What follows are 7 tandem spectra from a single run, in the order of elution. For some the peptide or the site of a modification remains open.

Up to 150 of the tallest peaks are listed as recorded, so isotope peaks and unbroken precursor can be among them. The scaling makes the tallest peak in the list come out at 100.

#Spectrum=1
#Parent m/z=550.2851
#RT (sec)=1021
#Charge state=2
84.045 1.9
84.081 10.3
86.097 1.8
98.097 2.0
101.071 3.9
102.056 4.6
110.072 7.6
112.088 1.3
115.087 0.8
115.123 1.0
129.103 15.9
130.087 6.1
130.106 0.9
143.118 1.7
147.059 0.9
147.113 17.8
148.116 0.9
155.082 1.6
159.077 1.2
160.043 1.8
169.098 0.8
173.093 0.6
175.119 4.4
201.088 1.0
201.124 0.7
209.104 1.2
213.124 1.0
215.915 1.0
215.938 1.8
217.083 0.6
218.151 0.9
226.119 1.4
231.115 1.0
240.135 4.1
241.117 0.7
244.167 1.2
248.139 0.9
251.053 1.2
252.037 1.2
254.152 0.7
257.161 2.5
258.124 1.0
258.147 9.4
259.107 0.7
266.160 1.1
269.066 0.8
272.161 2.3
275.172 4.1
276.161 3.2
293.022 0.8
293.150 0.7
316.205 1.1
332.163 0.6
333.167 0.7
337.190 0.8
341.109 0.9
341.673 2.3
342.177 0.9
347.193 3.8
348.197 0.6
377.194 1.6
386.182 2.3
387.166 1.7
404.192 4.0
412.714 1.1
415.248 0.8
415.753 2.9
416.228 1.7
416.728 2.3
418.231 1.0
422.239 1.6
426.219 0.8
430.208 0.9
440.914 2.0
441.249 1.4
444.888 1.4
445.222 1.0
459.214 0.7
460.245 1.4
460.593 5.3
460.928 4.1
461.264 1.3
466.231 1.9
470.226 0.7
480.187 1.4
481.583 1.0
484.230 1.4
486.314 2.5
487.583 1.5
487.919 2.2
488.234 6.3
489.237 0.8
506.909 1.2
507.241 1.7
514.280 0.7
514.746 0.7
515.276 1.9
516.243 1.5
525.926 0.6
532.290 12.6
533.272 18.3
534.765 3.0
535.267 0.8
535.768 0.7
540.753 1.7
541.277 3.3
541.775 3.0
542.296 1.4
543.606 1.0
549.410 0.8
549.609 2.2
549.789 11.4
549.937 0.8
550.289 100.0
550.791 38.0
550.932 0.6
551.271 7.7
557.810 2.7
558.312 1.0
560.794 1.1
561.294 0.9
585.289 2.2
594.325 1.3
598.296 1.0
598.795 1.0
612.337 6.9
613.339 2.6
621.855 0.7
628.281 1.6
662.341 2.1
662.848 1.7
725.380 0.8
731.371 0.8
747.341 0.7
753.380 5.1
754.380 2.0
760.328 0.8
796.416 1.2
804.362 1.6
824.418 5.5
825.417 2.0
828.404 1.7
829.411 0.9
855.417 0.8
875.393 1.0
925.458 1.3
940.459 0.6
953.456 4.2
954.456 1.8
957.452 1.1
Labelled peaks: {"550.289": "parent++", "550.791": "parent++ 13C", "147.113": "y1+", "129.103": "y1-H2O+", "84.081": "immonium K-NH3", "258.147": "y5++", "612.337": "y6+", "488.234": "b4+", "130.087": "y1-NH3+", "824.418": "b8+", "753.380": "b7+", "102.056": "immonium E", "953.456": "b9+", "240.135": "internal-PAA", "347.193": "y3+", "541.277": "parent-H2O++", "541.775": "parent-H2O++ 13C", "613.339": "y6+ 13C", "272.161": "b2+", "341.673": "b6++", "585.289": "b5+", "754.380": "b7+ 13C", "825.417": "b8+ 13C", "84.045": "immonium E-H2O", "466.231": "internal-PPAAE", "515.276": "y5+", "954.456": "b9+ 13C", "828.404": "y8+", "377.194": "b7++", "460.245": "a4+", "594.325": "y6-H2O+", "244.167": "a2+", "957.452": "y9+", "412.714": "b8++", "115.123": "a1+", "418.231": "y4+", "342.177": "b6++ 13C", "829.411": "y8+ 13C", "130.106": "y1-H2O+ 13C", "148.116": "y1+ 13C", "337.190": "internal-PPAA", "725.380": "a7+", "489.237": "b4+ 13C", "293.150": "b5++", "470.226": "b4-H2O+", "254.152": "b2-H2O+", "333.167": "b6-NH3++", "348.197": "y3+ 13C"}
Proposed peptides:
  K[+14.0157]ESEPPAAEK - 85%
  other - 15%
Monoisotopic mass: 1098.5557 Da
Precursor mass error: -0.1 ppm
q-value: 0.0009
Species: Ectocarpus siliculosus

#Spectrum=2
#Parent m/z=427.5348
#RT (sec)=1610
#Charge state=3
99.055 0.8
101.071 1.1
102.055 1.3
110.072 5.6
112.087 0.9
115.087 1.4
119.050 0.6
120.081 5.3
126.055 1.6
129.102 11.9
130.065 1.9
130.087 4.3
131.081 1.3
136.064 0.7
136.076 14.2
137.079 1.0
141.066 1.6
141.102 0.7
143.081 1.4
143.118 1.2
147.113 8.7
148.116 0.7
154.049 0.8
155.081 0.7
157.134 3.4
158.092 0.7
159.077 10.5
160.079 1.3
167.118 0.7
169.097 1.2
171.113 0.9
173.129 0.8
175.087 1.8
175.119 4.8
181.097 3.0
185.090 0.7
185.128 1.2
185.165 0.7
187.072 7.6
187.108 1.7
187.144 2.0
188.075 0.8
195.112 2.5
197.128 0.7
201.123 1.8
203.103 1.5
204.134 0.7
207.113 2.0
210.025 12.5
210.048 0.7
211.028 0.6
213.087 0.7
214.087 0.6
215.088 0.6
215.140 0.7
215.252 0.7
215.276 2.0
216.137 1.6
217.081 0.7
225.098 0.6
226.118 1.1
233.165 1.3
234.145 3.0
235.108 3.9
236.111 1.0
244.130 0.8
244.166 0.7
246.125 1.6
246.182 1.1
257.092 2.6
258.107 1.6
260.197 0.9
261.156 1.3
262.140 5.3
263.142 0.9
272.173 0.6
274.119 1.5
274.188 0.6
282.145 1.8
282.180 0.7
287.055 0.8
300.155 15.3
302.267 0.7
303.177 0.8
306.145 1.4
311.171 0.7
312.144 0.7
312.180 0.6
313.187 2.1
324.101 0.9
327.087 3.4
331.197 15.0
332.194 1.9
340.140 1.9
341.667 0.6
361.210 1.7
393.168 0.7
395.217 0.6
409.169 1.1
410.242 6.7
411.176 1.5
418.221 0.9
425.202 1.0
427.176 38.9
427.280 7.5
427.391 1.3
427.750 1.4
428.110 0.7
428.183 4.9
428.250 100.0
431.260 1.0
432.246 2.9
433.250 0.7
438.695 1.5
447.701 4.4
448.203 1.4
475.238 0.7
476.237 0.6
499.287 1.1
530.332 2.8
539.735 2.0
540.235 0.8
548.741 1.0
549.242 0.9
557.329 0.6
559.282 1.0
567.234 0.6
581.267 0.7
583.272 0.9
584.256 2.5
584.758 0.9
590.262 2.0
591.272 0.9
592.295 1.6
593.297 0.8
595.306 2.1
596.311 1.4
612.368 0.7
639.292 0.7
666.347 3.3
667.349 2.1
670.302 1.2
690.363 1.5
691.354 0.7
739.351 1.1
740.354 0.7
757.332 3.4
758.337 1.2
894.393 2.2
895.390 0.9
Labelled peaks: {"427.176": "internal-W[+15.9949]HS", "136.076": "immonium Y", "129.102": "y1-H2O+", "147.113": "y1+", "110.072": "immonium H", "262.140": "y2+", "447.701": "y8++", "130.087": "y1-NH3+", "157.134": "a2+", "757.332": "y7+", "584.256": "y10++", "894.393": "y8+", "539.735": "y9-H2O++", "411.176": "internal-AW[+15.9949]H", "438.695": "y8-H2O++", "448.203": "y8++ 13C", "185.128": "b2+", "758.337": "y7+ 13C", "670.302": "y6+", "409.169": "internal-SGTY", "548.741": "y9++", "137.079": "immonium Y 13C", "425.202": "y3+", "584.758": "y10++ 13C", "583.272": "y5+", "895.390": "y8+ 13C", "263.142": "y2+ 13C", "549.242": "y9++ 13C", "540.235": "y9-H2O++ 13C", "244.130": "y2-H2O+", "167.118": "b2-H2O+", "148.116": "y1+ 13C"}
Proposed peptides:
  LAW[+15.9949]HSSGTYDK - 90%
Monoisotopic mass: 1279.5833 Da
Precursor mass error: -0.6 ppm
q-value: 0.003
Species: Ectocarpus siliculosus

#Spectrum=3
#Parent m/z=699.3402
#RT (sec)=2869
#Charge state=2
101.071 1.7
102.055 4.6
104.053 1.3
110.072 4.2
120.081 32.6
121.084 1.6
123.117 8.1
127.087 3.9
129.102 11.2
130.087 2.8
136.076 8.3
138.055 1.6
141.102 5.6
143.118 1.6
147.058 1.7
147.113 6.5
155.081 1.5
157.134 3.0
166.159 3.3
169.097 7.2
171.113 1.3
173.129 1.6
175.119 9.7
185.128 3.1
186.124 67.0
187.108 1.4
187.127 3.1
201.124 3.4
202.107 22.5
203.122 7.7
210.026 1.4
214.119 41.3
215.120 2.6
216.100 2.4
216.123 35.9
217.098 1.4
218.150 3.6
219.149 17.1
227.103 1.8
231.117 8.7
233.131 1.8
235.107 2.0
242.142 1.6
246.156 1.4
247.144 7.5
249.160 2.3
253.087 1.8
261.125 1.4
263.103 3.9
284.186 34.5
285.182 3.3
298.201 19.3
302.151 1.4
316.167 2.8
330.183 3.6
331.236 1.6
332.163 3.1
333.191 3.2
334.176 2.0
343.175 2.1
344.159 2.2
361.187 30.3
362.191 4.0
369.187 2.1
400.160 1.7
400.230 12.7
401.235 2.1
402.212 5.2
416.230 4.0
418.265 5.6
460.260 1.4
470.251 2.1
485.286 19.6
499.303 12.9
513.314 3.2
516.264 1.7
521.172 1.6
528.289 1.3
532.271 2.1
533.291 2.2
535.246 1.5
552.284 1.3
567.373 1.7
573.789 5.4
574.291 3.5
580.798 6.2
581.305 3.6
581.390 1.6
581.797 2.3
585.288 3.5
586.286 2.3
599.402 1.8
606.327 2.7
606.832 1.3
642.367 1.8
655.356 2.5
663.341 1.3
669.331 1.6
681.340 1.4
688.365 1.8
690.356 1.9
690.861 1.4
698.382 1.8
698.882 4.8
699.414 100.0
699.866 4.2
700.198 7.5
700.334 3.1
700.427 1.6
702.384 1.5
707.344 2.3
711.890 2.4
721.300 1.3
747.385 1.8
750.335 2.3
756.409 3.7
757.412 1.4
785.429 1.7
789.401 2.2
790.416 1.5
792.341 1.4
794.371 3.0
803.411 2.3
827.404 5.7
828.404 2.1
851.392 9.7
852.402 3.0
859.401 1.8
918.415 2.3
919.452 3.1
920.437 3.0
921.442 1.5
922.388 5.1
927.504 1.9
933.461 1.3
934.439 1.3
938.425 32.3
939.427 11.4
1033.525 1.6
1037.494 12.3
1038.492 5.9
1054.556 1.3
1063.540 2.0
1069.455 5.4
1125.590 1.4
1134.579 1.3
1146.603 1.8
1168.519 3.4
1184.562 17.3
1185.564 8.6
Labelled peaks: {"186.124": "a2+", "214.119": "b2+", "120.081": "immonium F", "938.425": "y9+", "361.187": "b3+", "1184.562": "y11+", "219.149": "internal-VF-CO", "1037.494": "y10+", "939.427": "y9+ 13C", "129.102": "y1-H2O+", "851.392": "y8+", "1185.564": "y11+ 13C", "247.144": "internal-VF", "169.097": "internal-VS-H2O", "147.113": "y1+", "1038.492": "y10+ 13C", "418.265": "y4+", "362.191": "b3+ 13C", "218.150": "y2+", "201.124": "y2-NH3+", "333.191": "a3+", "185.128": "internal-LA", "187.127": "a2+ 13C", "852.402": "y8+ 13C", "794.371": "y7+", "157.134": "internal-LA-CO", "130.087": "y1-NH3+", "316.167": "internal-FVS-H2O", "215.120": "b2+ 13C", "707.344": "y6+", "344.159": "b3-NH3+", "533.291": "y5+", "343.175": "b3-H2O+", "334.176": "internal-FVS", "516.264": "y5-NH3+", "121.084": "immonium F 13C", "331.236": "y3+", "187.108": "internal-VS", "460.260": "b4+"}
Proposed peptides:
  NVFVSGSC[+71.0371]DSLAK - 90%
Monoisotopic mass: 1396.6657 Da
Precursor mass error: +0.1 ppm
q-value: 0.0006
Species: Ectocarpus siliculosus

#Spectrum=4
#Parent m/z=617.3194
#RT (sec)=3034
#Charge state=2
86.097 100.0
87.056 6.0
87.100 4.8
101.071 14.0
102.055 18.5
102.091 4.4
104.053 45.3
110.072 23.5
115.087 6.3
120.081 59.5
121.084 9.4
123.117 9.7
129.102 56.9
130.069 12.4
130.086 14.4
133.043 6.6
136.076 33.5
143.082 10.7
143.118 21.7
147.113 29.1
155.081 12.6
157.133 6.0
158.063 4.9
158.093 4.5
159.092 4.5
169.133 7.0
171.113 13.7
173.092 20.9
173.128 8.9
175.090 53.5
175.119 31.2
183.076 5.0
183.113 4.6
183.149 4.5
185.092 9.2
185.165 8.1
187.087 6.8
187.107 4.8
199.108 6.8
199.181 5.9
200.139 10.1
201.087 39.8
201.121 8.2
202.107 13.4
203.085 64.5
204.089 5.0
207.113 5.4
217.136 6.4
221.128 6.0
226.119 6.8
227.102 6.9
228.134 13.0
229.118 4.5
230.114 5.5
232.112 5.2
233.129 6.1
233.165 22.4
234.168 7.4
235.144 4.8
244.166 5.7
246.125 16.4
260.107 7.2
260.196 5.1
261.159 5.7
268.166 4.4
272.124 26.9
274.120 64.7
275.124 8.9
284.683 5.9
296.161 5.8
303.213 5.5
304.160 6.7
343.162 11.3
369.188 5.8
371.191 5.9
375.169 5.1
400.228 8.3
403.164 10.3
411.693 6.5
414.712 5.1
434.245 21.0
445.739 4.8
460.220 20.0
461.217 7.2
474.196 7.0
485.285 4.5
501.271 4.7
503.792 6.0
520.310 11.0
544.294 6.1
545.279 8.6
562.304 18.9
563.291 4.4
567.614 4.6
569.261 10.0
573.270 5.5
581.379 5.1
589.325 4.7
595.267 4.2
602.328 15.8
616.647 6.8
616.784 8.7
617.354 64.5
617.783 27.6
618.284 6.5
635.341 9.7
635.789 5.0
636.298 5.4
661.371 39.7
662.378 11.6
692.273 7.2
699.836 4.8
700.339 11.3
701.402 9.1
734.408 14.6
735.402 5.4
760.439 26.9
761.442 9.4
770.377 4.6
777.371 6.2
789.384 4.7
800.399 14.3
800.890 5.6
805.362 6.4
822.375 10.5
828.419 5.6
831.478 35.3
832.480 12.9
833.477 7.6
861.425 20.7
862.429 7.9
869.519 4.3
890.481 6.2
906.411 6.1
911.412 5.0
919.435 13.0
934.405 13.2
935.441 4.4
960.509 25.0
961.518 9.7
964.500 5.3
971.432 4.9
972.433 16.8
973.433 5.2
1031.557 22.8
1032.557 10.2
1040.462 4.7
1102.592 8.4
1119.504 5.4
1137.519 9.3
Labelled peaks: {"86.097": "immonium L/I", "274.120": "b3+", "203.085": "b2+", "129.102": "y1-H2O+", "175.090": "a2+", "104.053": "immonium M", "201.087": "internal-AE", "661.371": "y5+", "831.478": "y7+", "147.113": "y1+", "760.439": "y6+", "272.124": "internal-AAE", "960.509": "y8+", "1031.557": "y9+", "143.118": "internal-AV-CO", "434.245": "y3+", "173.092": "internal-AE-CO", "562.304": "y4+", "102.055": "immonium E", "246.125": "a3+", "130.086": "y1-NH3+", "800.399": "b8+", "101.071": "immonium Q", "171.113": "internal-AV", "228.134": "internal-VQ", "832.480": "y7+ 13C", "662.378": "y5+ 13C", "343.162": "internal-AAEA", "143.082": "internal-AA", "403.164": "b4+", "1032.557": "y9+ 13C", "200.139": "internal-VQ-CO", "961.518": "y8+ 13C", "761.442": "y6+ 13C", "275.124": "b3+ 13C", "545.279": "y4-NH3+", "1102.592": "y10+", "833.477": "y7+ 13C2", "474.196": "b5+", "115.087": "internal-AA-CO", "544.294": "y4-H2O+", "371.191": "internal-AEAV", "573.270": "b6+", "260.196": "y2+", "375.169": "a4+", "204.089": "b2+ 13C", "183.076": "internal-AE-H2O", "87.100": "immonium L/I 13C"}
Proposed peptides:
  MAAEAVVQC[+71.0371]IK - 75%
  other - 25%

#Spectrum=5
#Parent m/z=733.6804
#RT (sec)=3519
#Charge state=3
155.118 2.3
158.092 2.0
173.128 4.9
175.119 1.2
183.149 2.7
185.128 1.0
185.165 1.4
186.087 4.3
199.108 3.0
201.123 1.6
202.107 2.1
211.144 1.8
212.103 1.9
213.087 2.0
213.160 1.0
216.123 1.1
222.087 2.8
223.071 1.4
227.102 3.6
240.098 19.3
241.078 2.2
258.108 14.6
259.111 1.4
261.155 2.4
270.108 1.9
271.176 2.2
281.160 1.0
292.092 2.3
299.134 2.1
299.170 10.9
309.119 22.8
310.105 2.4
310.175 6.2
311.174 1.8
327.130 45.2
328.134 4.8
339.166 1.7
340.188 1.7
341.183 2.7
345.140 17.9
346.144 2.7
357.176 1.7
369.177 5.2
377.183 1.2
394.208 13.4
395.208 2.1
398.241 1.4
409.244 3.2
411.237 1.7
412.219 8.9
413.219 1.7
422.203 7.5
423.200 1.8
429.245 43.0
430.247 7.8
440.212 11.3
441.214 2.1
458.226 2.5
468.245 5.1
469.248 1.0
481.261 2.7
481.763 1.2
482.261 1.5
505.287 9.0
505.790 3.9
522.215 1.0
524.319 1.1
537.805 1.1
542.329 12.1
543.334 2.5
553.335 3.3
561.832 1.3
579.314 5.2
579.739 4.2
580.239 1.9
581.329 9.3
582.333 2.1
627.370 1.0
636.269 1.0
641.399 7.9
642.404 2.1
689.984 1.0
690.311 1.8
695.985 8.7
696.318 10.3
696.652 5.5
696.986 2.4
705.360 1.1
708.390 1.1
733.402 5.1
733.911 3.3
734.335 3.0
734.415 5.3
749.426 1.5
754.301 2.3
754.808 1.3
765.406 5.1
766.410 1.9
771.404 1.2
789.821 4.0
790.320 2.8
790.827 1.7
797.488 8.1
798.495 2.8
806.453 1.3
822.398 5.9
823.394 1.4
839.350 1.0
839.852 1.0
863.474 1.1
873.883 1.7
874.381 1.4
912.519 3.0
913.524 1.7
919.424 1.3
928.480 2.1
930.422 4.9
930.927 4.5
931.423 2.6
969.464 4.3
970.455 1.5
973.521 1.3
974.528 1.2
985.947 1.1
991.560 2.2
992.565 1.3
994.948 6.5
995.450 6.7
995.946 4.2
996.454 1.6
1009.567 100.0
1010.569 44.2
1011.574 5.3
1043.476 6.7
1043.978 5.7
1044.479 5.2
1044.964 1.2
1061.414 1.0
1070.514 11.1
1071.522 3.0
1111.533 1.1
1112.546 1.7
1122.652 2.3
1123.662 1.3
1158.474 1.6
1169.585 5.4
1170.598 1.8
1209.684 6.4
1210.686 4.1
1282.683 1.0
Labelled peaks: {"696.318": "y17+++ 13C", "695.985": "y17+++", "1043.476": "y17++", "995.450": "y16++ 13C", "994.948": "y16++", "310.175": "y2+", "1043.978": "y17++ 13C", "696.652": "y17+++ 13C2", "1044.479": "y17++ 13C2", "765.406": "y7+", "930.422": "y15++", "930.927": "y15++ 13C", "995.946": "y16++ 13C2", "409.244": "y3+", "183.149": "a2+", "931.423": "y15++ 13C2", "696.986": "y17+++ 13C3", "928.480": "y8+", "766.410": "y7+ 13C", "211.144": "b2+", "340.188": "b3+", "873.883": "y14++", "996.454": "y16++ 13C3", "874.381": "y14++ 13C", "708.390": "y6+", "985.947": "y16-H2O++"}
Proposed peptides:
  LPELER[+14.0157]DC[+57.0215]EDYGEAVVYK - 10%
  LPELERD[+14.0157]C[+57.0215]EDYGEAVVYK - 10%
  LPELERDC[+57.0215]ED[+14.0157]YGEAVVYK - 10%
  LPELE[+14.0157]RDC[+57.0215]EDYGEAVVYK - 5%
  other - 65%
Same sequence; the site is what is uncertain.

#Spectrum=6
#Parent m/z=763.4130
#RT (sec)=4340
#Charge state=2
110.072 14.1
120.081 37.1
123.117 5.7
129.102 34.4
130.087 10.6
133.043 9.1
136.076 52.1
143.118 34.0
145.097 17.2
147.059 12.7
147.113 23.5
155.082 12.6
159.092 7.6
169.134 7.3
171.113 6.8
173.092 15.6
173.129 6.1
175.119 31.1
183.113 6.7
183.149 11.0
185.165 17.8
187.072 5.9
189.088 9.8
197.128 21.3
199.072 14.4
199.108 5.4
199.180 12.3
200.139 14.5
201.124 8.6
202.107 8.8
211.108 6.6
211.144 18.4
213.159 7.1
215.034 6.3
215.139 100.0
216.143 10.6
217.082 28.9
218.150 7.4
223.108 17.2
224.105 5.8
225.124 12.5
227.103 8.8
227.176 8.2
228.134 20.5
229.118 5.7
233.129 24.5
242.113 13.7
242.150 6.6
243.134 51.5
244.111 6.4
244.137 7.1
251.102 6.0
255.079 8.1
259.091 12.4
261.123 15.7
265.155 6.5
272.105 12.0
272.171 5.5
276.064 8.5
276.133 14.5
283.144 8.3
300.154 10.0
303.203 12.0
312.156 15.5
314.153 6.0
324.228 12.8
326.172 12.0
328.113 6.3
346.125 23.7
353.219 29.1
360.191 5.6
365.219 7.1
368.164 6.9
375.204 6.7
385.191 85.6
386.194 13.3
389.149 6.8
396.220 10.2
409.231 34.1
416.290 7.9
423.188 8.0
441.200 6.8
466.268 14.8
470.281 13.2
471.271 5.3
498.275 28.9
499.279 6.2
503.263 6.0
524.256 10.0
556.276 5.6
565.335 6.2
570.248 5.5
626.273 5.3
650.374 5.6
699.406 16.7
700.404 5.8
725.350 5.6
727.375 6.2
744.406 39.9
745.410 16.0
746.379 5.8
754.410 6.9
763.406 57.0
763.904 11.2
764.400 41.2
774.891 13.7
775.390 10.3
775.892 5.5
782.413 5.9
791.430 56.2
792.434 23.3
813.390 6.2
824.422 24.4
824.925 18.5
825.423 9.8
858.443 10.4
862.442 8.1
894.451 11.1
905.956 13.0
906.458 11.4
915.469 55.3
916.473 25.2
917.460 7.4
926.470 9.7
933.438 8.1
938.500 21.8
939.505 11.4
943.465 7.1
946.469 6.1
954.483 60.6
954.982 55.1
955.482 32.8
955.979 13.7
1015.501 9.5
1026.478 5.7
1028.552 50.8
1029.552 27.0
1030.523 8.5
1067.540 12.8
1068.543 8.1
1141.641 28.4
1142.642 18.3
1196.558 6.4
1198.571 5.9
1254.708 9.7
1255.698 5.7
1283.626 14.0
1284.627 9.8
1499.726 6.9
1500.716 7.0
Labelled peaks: {"385.191": "b3+", "915.469": "y8+", "1028.552": "y9+", "744.406": "y6+", "120.081": "immonium F", "175.119": "y1+", "498.275": "b4+", "1141.641": "y10+", "1029.552": "y9+ 13C", "916.473": "y8+ 13C", "1142.642": "y10+ 13C", "745.410": "y6+ 13C", "386.194": "b3+ 13C", "470.281": "a4+", "324.228": "internal-PII", "147.059": "a1+", "272.105": "b2+", "858.443": "y7+", "1254.708": "y11+", "862.442": "b8-NH3+", "754.410": "parent-H2O++", "244.111": "a2+", "499.279": "b4+ 13C", "727.375": "y6-NH3+", "650.374": "b6-H2O+"}
Proposed peptides:
  C[+71.0371]PIIIGNPPFVER - 70%
  other - 30%

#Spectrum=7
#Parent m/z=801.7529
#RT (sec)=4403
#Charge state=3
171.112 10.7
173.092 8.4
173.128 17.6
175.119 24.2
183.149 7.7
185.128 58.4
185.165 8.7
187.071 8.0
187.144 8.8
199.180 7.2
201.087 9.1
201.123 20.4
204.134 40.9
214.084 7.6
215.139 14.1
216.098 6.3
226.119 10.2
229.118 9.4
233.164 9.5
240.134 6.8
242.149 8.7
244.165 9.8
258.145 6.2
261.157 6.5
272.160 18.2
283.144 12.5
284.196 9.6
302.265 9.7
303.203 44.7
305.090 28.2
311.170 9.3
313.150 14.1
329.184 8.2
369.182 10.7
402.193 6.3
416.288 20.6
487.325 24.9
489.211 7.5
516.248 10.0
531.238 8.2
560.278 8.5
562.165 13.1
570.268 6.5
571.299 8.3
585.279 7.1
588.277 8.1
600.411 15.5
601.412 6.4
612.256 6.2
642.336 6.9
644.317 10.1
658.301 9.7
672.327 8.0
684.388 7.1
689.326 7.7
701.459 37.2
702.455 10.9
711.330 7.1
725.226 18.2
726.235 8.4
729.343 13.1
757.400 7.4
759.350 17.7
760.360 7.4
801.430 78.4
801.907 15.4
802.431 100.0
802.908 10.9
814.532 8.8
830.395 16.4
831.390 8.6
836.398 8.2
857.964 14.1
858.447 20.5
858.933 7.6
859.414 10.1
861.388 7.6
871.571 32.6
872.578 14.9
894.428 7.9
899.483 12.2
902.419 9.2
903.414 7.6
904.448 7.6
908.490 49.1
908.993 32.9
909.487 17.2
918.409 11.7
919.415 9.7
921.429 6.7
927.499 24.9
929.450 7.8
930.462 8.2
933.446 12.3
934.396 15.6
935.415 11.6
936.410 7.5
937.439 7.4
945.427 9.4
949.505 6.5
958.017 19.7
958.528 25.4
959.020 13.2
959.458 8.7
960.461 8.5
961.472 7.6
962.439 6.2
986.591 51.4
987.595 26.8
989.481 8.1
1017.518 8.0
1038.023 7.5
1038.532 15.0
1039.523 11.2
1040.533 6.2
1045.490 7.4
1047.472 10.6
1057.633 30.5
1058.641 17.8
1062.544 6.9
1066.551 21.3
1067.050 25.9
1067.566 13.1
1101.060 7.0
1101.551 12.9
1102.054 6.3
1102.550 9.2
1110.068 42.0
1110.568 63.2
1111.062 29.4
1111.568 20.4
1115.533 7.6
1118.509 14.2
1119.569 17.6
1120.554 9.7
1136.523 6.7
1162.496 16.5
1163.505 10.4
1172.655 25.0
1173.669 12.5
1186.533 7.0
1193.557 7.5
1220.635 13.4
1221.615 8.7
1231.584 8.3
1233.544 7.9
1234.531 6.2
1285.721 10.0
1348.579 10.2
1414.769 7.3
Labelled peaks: {"1110.568": "y22++ 13C", "185.128": "b2+", "986.591": "y10+", "908.490": "y18++", "303.203": "y3+", "1110.068": "y22++", "204.134": "y2+", "701.459": "y7+", "908.993": "y18++ 13C", "871.571": "y9+", "1057.633": "y11+", "1111.062": "y22++ 13C2", "305.090": "internal-SGC[+57.0215]", "987.595": "y10+ 13C", "1067.050": "y21++ 13C", "1172.655": "y12+", "487.325": "y5+", "1066.551": "y21++", "416.288": "y4+", "201.123": "internal-LS", "1111.568": "y22++ 13C3", "958.017": "y19++", "272.160": "b3+", "1058.641": "y11+ 13C", "173.128": "internal-LS-CO", "909.487": "y18++ 13C2", "600.411": "y6+", "1038.532": "y20++ 13C", "872.578": "y9+ 13C", "1118.509": "b11+", "857.964": "y17++", "215.139": "internal-LT", "1101.551": "y22-NH3++", "899.483": "y18-H2O++", "171.112": "internal-GL", "1285.721": "y13+", "244.165": "y5++", "1120.554": "b23-NH3++", "284.196": "internal-AIV", "229.118": "internal-LD", "311.170": "b4-H2O+", "1102.550": "y22-NH3++ 13C2", "902.419": "b18++", "814.532": "y8+", "187.144": "internal-LT-CO", "1231.584": "b12+", "329.184": "b4+", "588.277": "b6+", "989.481": "b10+", "187.071": "internal-DA", "689.326": "b7+", "961.472": "a10+", "861.388": "b9+", "489.211": "b5+", "1038.023": "y20++", "1414.769": "y14+", "1101.060": "y22-H2O++", "240.134": "internal-KE-H2O", "949.505": "y19-NH3++", "570.268": "b6-H2O+", "601.412": "y6+ 13C", "1102.054": "y22-NH3++ 13C", "258.145": "internal-KE"}
Proposed peptides:
  ALSGC[+57.0215]VTGDKELDAN[+0.9840]GLTLAIVGK - 99%
Monoisotopic mass: 2402.2363 Da
Precursor mass error: +0.2 ppm
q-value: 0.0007
Species: Ectocarpus siliculosus

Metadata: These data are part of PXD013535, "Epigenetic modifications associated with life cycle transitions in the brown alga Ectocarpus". The sample is from Ectocarpus siliculosus. Conditions of this sample: strain: Ec32; material: histones from isolated nuclei; extract: acid-extracted histones, SDS-PAGE gel band, protease digest. Digestion protease: trypsin. Which instrument and fragmentation? Q Exactive HF-X and HCD.